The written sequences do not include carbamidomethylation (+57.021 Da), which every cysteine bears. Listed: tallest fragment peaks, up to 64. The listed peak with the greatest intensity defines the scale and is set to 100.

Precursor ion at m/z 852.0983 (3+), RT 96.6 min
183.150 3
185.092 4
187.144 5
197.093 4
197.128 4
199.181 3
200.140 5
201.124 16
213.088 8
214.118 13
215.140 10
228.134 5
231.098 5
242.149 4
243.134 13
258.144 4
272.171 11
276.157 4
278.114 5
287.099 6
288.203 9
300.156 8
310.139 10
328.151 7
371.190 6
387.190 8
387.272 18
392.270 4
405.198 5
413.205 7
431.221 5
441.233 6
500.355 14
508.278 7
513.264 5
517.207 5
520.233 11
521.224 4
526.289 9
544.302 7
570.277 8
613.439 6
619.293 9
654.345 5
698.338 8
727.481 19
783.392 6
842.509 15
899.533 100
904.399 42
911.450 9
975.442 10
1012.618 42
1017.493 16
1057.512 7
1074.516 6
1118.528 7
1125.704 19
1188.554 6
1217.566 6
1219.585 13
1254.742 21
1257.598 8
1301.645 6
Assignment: SLETLLETTFSLTTLGNNVDEEK
Match probability: 99%
Formula: C110H180N26O43; Theoretical neutral mass: 2553.2698 Da; Mass error: +1.3 ppm; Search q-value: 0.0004; Precursor neutral mass: 2553.273 Da
Annotated peaks: 201.124: b2, 258.144: y2-H2O, 276.157: y2, 387.190: y3-H2O, 405.198: y3, 413.205: b4-H2O, 431.221: b4, 520.233: y4, 526.289: b5-H2O, 544.302: b5, 619.293: y5, 904.399: y8, 1017.493: y9, 1118.528: y10, 1219.585: y11
Looks chimeric with: VNPTELEQYNIEILGDNLIVIR [z=3] - 214.118: b2, 288.203: y2, 387.272: y3, 500.355: y4, 613.439: y5, 654.345: b6, 727.481: y6, 783.392: b7, 842.509: y7, 899.533: y8, 911.450: b8, 1012.618: y9, 1074.516: b9, 1125.704: y10, 1188.554: b10, 1254.742: y11, 1301.645: b11

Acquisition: Protein digestion was performed with trypsin. Fragmentation: HCD.